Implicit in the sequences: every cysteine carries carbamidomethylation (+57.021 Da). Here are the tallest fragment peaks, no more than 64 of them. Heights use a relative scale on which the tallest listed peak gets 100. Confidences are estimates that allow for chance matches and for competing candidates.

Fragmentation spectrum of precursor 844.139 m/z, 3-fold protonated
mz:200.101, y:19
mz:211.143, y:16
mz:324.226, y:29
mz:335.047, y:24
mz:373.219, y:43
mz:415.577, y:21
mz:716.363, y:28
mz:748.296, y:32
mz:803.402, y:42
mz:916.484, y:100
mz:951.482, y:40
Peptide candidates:
1. AQNQPELAVPLLVQIISSQQPTR, probability 90%
Modified residues: none; Elemental formula: C111H188N32O35; Bonds covered: 6 of 22; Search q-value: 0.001; Stretches of unproven order: A1-Q2, N3-V9, P10-I15, S18-Q20, P21-R23
Annotation:
mz:200.101, y:19, label:b2
mz:211.143, y:16, label:internal PL
mz:324.226, y:29, label:internal PLL
mz:335.047, y:24, label:unknown
mz:373.219, y:43, label:y3
mz:415.577, y:21, label:unknown
mz:716.363, y:28, label:y6
mz:748.296, y:32, label:unknown
mz:803.402, y:42, label:y7
mz:916.484, y:100, label:y8
mz:951.482, y:40, label:b9

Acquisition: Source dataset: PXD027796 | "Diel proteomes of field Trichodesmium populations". Digested with trypsin. Acquired on Q Exactive HF.